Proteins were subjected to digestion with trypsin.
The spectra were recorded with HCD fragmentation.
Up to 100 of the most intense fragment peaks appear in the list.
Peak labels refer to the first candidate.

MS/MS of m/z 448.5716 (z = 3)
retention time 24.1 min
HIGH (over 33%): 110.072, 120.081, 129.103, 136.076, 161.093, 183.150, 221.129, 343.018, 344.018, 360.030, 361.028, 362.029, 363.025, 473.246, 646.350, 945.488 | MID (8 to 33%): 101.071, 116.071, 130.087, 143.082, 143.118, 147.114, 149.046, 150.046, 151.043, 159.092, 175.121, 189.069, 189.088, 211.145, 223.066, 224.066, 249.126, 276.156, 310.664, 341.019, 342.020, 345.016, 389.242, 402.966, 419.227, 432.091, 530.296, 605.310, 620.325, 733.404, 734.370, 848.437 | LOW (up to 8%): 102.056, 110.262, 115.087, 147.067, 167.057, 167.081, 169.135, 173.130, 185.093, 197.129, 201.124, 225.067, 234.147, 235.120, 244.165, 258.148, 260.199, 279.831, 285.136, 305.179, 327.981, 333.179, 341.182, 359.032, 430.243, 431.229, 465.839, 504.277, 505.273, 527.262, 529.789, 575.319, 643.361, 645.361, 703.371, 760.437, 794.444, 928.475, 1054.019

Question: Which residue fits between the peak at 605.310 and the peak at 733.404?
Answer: The step is 128.094; lysine (K) has residue mass 128.095 and matches it.

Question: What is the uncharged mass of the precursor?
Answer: Multiplying (m/z − 1.00728) by 3 gives a neutral mass of 1342.693 Da.

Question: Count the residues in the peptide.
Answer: Length: 12 residues.

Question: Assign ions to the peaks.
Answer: 129.103 = y1-H2O, 130.087 = y1-NH3, 147.114 = y1, 159.092 = imm W, 161.093 = a2, 189.088 = b2, 234.147 = y2, 258.148 = a3, 419.227 = y4, 473.246 = y8(2+), 529.789 = y9(2+), 605.310 = y5, 733.404 = y6, 848.437 = y7, 945.488 = y8

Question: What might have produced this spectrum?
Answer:
  TSPLPDKWANSK, almost certain

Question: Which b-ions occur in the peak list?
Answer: b2.